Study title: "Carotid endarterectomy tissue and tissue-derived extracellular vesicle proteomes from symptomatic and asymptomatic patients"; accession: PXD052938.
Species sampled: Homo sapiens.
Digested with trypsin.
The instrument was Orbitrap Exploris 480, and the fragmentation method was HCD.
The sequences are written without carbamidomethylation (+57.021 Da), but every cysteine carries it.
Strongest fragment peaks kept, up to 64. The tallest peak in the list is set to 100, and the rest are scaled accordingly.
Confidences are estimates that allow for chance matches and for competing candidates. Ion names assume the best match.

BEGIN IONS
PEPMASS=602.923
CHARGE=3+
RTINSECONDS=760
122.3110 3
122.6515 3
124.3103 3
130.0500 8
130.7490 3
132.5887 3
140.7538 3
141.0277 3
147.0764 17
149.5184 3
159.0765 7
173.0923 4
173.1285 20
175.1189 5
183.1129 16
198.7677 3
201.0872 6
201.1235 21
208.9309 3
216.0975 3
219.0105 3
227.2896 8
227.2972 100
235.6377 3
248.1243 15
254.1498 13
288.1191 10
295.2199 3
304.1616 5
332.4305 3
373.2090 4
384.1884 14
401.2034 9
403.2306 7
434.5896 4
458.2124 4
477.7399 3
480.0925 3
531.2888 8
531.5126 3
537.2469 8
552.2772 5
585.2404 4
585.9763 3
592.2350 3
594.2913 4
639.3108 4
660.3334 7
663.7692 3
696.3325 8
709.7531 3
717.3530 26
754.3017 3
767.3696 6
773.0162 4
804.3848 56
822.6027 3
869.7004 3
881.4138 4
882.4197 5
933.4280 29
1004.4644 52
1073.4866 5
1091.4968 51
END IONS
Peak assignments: 147.0764 y1 | 248.1243 y2 | 754.3017 y7 | 384.1884 b4 | 552.2772 b6 | 639.3108 b7 | 696.3325 b8 | 767.3696 b9 | 881.4138 b10 | 130.0500 y1-NH3 | 592.2350 y5-H2O
What it could be:
1. APNTPASGANGDGSM[Oxidation]SQTQ (confidence 90%)
PTMs: oxidation on M15; Chemical formula: C69H111N23O32S; Monoisotopic mass: 1805.7486 Da; Intensity explained: 13%; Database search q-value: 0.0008; Species: Achromobacter lyticus; Precursor neutral mass: 1805.747 Da; Cleavage: one end was not made by the enzyme; Order taken from the database: A1-T4, P5-A6, G11-D12, G13-Q17